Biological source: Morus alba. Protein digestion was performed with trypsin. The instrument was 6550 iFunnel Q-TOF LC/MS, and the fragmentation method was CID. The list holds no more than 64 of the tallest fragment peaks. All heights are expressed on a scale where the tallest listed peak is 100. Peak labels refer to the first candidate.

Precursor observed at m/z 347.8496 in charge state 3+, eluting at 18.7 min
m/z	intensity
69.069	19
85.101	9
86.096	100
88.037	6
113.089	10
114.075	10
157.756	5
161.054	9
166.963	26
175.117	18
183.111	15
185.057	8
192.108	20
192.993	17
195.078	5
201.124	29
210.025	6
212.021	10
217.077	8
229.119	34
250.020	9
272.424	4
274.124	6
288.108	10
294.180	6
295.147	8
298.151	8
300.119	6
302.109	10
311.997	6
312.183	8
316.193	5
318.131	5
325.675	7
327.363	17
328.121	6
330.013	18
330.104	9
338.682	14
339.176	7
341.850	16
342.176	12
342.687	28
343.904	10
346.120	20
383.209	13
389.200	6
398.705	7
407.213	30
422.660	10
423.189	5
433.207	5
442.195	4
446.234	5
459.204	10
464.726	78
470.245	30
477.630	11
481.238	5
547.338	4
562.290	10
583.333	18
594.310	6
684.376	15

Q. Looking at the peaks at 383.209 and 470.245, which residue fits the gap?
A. The gap amounts to 87.036; the matching residue is serine (S) at residue mass 87.032.

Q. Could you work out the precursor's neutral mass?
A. The neutral mass is 1040.527 Da, from (m/z − 1.00728) × 3.

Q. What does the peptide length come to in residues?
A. It contains 9 residues.

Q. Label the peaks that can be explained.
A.
175.117 → y(1) +R
312.183 → y(2) +H
383.209 → y(3) +A
192.108 → y(3)++
470.245 → y(4) +S
583.333 → y(5) +L
684.376 → y(6) +T
342.687 → y(6)++
407.213 → y(7)++ +E
464.726 → y(8)++ +D
229.119 → b(2) +LD
459.204 → b(4) +ET
295.147 → y(2)-NH3
398.705 → y(7)-NH3++
201.124 → a(2)
341.850 → parent-H2O+++
342.176 → parent-NH3+++
346.120 → int(DET)
86.096 → imm L/I
88.037 → imm D

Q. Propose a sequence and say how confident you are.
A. LDETLSAHR (prob. 99%)

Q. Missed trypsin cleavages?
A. No missed cleavages.